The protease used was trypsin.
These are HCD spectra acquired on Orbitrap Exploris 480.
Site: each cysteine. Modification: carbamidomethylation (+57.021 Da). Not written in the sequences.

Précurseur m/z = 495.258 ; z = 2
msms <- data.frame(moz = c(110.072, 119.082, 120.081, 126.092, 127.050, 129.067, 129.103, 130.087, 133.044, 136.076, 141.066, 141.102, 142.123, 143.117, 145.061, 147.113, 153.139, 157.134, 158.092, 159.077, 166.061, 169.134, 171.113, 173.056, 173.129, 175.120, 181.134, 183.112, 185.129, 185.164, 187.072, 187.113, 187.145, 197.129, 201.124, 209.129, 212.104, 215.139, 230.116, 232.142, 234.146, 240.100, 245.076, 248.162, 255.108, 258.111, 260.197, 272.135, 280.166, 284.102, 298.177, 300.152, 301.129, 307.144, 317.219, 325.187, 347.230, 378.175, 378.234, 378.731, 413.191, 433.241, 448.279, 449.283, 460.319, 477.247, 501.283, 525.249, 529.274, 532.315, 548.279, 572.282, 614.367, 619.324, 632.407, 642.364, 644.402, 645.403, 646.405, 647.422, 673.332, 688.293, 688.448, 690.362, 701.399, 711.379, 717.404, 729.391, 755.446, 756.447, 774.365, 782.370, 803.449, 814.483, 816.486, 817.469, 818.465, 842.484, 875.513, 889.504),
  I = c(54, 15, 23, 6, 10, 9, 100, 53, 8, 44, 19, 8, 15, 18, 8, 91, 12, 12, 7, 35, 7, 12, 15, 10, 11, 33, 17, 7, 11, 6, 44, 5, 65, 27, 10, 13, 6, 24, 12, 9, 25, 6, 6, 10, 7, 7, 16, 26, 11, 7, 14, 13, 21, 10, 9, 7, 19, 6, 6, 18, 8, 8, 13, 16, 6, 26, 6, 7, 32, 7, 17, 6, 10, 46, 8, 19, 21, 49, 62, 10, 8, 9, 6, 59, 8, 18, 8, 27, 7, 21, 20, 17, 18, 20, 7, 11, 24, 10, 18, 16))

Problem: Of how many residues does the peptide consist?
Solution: Residues: 10.

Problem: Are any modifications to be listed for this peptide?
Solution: Negative.

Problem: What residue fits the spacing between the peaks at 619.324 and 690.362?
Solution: The interval measures 71.038 and matches alanine (A), residue mass 71.037.

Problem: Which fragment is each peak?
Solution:
- 129.103: y1-H2O
- 130.087: y1-NH3
- 133.044: immonium C(cam)
- 147.113: y1
- 159.077: a2
- 187.072: b2
- 260.197: y2
- 317.219: y3
- 477.247: y4
- 619.324: y6
- 673.332: y7-NH3
- 690.362: y7
- 803.449: y8

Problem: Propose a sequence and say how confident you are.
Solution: GELAAACGLK
Chance of being right: 0.99
Next best: none found